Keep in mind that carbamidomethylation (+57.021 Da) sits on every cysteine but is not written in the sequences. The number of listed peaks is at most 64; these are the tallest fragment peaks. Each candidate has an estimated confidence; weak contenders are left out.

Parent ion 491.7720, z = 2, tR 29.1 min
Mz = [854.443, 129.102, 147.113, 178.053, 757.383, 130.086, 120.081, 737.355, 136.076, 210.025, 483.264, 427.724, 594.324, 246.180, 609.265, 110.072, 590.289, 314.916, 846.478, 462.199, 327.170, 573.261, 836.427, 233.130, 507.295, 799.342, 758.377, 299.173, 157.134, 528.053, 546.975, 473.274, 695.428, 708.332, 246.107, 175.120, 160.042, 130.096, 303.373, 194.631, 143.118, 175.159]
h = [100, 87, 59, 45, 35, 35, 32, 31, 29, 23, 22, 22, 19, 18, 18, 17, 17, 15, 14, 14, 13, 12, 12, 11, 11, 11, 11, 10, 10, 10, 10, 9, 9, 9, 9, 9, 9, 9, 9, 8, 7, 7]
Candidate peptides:
  KPYSNFVK	very high
Elemental formula: C47H71N11O12
Calculated monoisotopic mass: 981.5284 Da
Error: +1.1 ppm
Share of listed intensity explained: 67%
Backbone bonds with an ion: 7 of 7
Interpreted peaks: 120.081 immonium F, 129.102 y1-H2O+, 130.086 y1-NH3+, 136.076 immonium Y, 147.113 y1+, 246.180 y2+, 427.724 y7++, 462.199 internal PYSN, 483.264 precursor-NH3++, 507.295 y4+, 573.261 b5-NH3+, 590.289 b5+, 594.324 y5+, 609.265 internal PYSNF, 708.332 internal PYSNFV, 737.355 b6+, 757.383 y6+, 836.427 b7+, 854.443 y7+

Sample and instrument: Digestion of the proteins employed trypsin. Precursors were fragmented using HCD; instrument: Q Exactive.